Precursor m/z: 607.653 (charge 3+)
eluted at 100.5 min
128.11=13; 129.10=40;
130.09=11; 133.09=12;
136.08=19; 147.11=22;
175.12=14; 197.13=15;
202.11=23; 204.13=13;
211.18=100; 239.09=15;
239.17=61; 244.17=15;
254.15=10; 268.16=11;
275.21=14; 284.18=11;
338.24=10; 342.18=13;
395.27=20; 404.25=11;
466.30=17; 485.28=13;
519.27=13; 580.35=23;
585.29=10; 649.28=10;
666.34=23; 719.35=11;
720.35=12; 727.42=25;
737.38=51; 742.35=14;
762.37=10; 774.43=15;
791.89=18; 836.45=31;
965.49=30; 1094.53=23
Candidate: (+26.02)-VLVGANFEEVAFDEKK
How sure: strong
PTMs: an acetaldehyde adduct on the N-terminus | Explained intensity: 71% | Backbone bonds with an ion: 14 of 15 | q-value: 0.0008 | From protein: Protein disulfide-isomerase (P4hb, P09103) | Organism: Mus musculus
Assigned peaks:
128.11=13 "n/a"; 129.10=40 "y1-H2O";
130.09=11 "y1-NH3"; 133.09=12 "n/a";
136.08=19 "n/a"; 147.11=22 "y1";
175.12=14 "n/a"; 197.13=15 "n/a";
202.11=23 "n/a"; 204.13=13 "n/a";
211.18=100 "a2"; 239.09=15 "n/a";
239.17=61 "b2"; 244.17=15 "n/a";
254.15=10 "n/a"; 268.16=11 "n/a";
275.21=14 "y2"; 284.18=11 "n/a";
338.24=10 "b3"; 342.18=13 "internal-VGAN";
395.27=20 "b4"; 404.25=11 "y3";
466.30=17 "b5"; 485.28=13 "n/a";
519.27=13 "y4"; 580.35=23 "b6";
585.29=10 "n/a"; 649.28=10 "n/a";
666.34=23 "y5"; 719.35=11 "n/a";
720.35=12 "y6-NH3"; 727.42=25 "b7";
737.38=51 "y6"; 742.35=14 "y13²⁺";
762.37=10 "n/a"; 774.43=15 "n/a";
791.89=18 "y14²⁺"; 836.45=31 "y7";
965.49=30 "y8"; 1094.53=23 "y9"

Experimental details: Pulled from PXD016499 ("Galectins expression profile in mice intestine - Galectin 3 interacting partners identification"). The specimen is from Mus musculus. Experimental condition: strain: C57BL/6; material: jejunum enterocytes. The protease here was trypsin. Tandem mass spectra were obtained by HCD.